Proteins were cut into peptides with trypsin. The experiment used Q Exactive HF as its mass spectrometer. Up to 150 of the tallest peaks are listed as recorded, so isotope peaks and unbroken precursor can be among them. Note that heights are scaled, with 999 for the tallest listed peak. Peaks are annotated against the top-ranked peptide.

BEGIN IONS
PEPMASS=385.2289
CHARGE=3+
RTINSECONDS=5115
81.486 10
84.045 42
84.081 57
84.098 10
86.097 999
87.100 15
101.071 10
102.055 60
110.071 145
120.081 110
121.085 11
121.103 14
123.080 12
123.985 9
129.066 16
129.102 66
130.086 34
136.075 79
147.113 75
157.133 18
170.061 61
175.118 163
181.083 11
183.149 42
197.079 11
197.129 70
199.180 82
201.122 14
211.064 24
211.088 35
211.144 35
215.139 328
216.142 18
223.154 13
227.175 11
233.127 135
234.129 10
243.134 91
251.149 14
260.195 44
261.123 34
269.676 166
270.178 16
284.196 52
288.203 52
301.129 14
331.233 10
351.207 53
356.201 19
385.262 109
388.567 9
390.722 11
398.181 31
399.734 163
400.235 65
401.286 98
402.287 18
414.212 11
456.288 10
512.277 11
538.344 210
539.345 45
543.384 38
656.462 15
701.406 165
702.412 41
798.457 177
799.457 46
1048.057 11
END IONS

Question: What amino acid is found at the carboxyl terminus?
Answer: R, arginine.

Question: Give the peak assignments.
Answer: 175.118 [y1 +R]; 288.203 [y2 +L]; 401.286 [y3 +I]; 538.344 [y4 +H]; 269.676 [y4^2]; 701.406 [y5 +Y]; 351.207 [y5^2]; 798.457 [y6 +P]; 399.734 [y6^2]; 243.134 [b2 +LE]; 215.139 [a2]; 183.149 [internal-LP-CO]; 199.180 [internal-IL-CO]; 211.144 [internal-LP]; 223.154 [internal-HI-CO]; 227.175 [internal-IL]; 233.127 [internal-PY-CO]; 251.149 [internal-HI]; 261.123 [internal-PY]; 301.129 [internal-YH]; 398.181 [internal-PYH]; 414.212 [internal-YHI]; 84.045 [imm E-H2O]; 86.097 [imm L/I]; 102.055 [imm E]; 110.071 [imm H]; 136.075 [imm Y]; 87.100 [imm L/I iso1]; 216.142 [a2 iso1]; 234.129 [internal-PY-CO iso1]; 270.178 [y4^2 iso1]; 400.235 [y6^2 iso1]; 402.287 [y3 iso1]; 539.345 [y4 iso1]; 702.412 [y5 iso1]; 799.457 [y6 iso1]

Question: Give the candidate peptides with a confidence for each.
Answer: LELPYHILR [confident]

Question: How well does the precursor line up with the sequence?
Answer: The m/z calculates to 385.2291, so the error is -0.6 ppm.